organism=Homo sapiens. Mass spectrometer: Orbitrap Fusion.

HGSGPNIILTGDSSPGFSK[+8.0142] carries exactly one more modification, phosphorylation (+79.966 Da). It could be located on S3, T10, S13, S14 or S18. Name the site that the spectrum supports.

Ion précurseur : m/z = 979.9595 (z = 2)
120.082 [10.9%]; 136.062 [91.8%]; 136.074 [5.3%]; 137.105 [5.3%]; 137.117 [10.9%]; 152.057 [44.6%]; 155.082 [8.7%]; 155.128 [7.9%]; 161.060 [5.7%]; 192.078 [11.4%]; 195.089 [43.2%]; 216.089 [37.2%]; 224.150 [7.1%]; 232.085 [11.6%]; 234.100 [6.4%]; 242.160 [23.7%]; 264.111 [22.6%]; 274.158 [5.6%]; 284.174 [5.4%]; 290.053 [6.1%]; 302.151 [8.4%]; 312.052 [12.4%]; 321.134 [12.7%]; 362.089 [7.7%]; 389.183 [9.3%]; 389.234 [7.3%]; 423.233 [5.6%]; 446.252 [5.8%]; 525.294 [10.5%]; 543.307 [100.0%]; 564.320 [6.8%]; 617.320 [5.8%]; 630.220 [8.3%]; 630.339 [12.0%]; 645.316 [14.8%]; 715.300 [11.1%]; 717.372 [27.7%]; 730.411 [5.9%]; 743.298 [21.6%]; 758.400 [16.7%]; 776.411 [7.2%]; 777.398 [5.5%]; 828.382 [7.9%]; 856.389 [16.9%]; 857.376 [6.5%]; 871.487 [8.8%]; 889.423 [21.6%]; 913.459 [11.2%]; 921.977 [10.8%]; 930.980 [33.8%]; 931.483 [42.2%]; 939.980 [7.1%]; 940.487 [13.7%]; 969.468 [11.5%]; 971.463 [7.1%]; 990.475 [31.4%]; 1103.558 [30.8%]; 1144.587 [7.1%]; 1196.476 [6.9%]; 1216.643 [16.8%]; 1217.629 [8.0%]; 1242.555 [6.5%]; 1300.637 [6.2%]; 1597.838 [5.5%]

When tested against b7+ at 743.298, y10+ at 990.475 and y11+ at 1103.558, the placement at S3 holds and the placement at T10 does not. y7+ at 717.372, y10+ at 990.475 and y11+ at 1103.558 can be explained by S3 but not by S13. S3, not S14, is consistent with y7+ at 717.372, y10+ at 990.475 and y11+ at 1103.558. Site: S3. Peptide: HGS[+79.9663]GPNIILTGDSSPGFSK[+8.0142].

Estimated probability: 99%
Explained peaks:
immonium F: 120.082
y1-H2O+: 137.117
int(GP): 155.082
y1+: 155.128
b2+: 195.089
y2-H2O+: 224.150
y2+: 242.160
b3-H3PO4+: 264.111
int(PGF): 302.151
b4-H3PO4+: 321.134
b3+: 362.089
int(SPGF): 389.183
y3+: 389.234
y4+: 446.252
y5-H2O+: 525.294
y5+: 543.307
b6+: 630.220
y6+: 630.339
b7-H3PO4+: 645.316
a7+: 715.300
y7+: 717.372
b7+: 743.298
b8-H3PO4+: 758.400
a8+: 828.382
b8+: 856.389
b9-H3PO4+: 871.487
y9+: 889.423
precursor-H3PO4++: 930.980
precursor-H3PO4++ 13C: 931.483
b9+: 969.468
precursor-NH3++: 971.463
y10+: 990.475
y11+: 1103.558
b12-H3PO4+: 1144.587
y12+: 1216.643
y12+ 13C: 1217.629
b12+: 1242.555
y16+: 1597.838